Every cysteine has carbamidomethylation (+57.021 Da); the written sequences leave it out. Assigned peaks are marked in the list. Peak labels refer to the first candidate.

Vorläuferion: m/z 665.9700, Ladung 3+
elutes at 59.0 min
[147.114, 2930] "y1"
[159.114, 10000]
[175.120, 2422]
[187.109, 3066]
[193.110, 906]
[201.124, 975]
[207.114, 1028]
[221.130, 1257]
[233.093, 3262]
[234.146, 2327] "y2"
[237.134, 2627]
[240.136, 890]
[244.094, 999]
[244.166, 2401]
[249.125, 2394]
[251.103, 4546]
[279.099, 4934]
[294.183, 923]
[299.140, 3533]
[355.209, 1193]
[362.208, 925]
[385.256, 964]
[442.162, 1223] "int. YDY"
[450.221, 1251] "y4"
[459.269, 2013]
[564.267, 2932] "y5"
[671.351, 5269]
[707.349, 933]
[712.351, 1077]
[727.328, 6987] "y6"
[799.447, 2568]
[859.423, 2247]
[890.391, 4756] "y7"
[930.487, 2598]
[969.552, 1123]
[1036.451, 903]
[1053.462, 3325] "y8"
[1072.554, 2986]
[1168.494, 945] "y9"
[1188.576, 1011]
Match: [Carbamyl]-N[Deamidated]LHKKYDYYYNTDSK
Estimated confidence: moderate
Also possible: [Carbamyl]-NLHKKYDYYYNTDSK at M+1, very low
Source protein: Ras GTPase-activating-like protein IQGAP2 (IQGAP2, Q13576)
Residues: 604-618
Species: Homo sapiens
Observed mass: 1994.888 Da

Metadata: Organism(s): Homo sapiens. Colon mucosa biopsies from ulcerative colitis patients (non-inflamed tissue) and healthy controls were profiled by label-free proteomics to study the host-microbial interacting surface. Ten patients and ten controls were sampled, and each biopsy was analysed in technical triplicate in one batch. Sample conditions: material: colon mucosa biopsy (sigmoid); clinical group: healthy control; method: nanoLC C18, Q Exactive Plus, positive DDA, label-free. Ion dissociation was performed by HCD.